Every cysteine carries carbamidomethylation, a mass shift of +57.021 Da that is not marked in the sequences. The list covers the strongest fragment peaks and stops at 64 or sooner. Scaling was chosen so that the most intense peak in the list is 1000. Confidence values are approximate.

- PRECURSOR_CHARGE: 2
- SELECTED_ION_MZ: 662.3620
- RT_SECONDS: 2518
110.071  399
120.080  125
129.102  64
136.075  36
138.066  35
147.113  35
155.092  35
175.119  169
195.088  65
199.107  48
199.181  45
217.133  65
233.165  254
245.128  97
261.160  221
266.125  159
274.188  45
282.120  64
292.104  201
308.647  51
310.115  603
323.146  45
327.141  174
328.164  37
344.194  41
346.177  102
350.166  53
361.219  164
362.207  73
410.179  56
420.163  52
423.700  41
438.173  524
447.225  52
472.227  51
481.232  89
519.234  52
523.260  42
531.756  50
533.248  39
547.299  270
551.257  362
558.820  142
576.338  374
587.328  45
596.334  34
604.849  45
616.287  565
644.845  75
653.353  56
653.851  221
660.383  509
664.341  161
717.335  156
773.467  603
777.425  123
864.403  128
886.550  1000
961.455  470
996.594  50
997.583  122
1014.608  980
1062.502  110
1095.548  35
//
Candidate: DGHQLILWSVR - almost certain
PTMs: none | Backbone bonds with an ion: 10 of 10 | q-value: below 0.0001 | Precursor neutral mass: 1322.709 Da | Stretches of unproven order: none
Ion assignments: 110.071 imm. H | 175.119 y1+ | 195.088 internal GH | 266.125 internal HQ | 274.188 y2+ | 282.120 a3+ | 292.104 b3-H2O+ | 310.115 b3+ | 323.146 internal GHQ | 344.194 y3-NH3+ | 361.219 y3+ | 410.179 a4+ | 420.163 b4-H2O+ | 438.173 b4+ | 523.260 a5+ | 533.248 b5-H2O+ | 547.299 y4+ | 551.257 b5+ | 576.338 y9++ | 596.334 y10-NH3++ | 604.849 y10++ | 653.353 p-H2O++ | 653.851 p-NH3++ | 660.383 y5+ | 664.341 b6+ | 773.467 y6+ | 777.425 b7+ | 886.550 y7+ | 996.594 y8-H2O+ | 997.583 y8-NH3+ | 1014.608 y8+
Probable second peptide in the scan: FITPFTPPSCR, charge 2, m/z 661.83; its peaks: 261.160 b2+ | 362.207 b3+ | 519.234 y4+ | 616.287 y5+ | 717.335 y6+ | 864.403 y7+ | 961.455 y8+ | 1062.502 y9+

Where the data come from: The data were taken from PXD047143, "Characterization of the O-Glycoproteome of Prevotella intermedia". Biological source: Prevotella intermedia ATCC 25611 = DSM 20706. Conditions of this sample: strain: ATCC 25611. For digestion, trypsin was used. Mass spectrometer used: Orbitrap Fusion Lumos.